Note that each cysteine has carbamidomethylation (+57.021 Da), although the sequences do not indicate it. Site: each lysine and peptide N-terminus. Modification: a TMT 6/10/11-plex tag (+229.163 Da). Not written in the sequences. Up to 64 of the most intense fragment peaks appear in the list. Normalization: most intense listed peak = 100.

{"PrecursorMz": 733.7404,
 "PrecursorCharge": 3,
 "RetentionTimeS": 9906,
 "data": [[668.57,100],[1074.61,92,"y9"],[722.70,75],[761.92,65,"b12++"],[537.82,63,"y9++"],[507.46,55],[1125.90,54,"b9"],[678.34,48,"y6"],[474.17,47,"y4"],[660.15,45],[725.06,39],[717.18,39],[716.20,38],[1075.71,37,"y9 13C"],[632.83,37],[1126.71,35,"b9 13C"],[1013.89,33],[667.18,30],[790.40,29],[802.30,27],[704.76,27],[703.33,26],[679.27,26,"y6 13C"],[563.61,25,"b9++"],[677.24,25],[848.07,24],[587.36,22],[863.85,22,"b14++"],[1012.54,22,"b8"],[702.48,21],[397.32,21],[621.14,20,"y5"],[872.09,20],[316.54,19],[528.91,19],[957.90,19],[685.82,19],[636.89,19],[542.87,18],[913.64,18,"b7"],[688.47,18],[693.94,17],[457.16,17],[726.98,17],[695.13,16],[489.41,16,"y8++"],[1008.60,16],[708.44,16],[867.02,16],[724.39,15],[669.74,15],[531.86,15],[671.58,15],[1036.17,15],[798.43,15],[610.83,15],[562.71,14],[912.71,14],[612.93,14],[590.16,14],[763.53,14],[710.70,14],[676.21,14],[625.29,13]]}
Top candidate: LEGIGDVVLPWLGM[+15.9949]PTTR
Reliability: 90%
PTMs: oxidation on M14
Elemental formula: C97[13C]4H164N23[15N]O28S
Calculated mass: 2198.1972 Da
Error: +1.0 ppm
Share of listed intensity explained: 33%
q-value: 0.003
From protein: Maltase 1 (PAPYR_929, A0ABQ8UY51)
Protein positions: 258-275
Stretches of unproven order: L1-V7, W11-L12, P15-R18

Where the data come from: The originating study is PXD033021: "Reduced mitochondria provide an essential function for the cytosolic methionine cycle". The biological source of the sample is Paratrimastix pyriformis. Conditions of this sample: material: cells; tmt channels: differential centrifugation subcellular fractions (LOPIT). Digestion: trypsin. Spectra were acquired by CID fragmentation; the instrument was Orbitrap Fusion. Fragment m/z values are accurate only to about 0.5.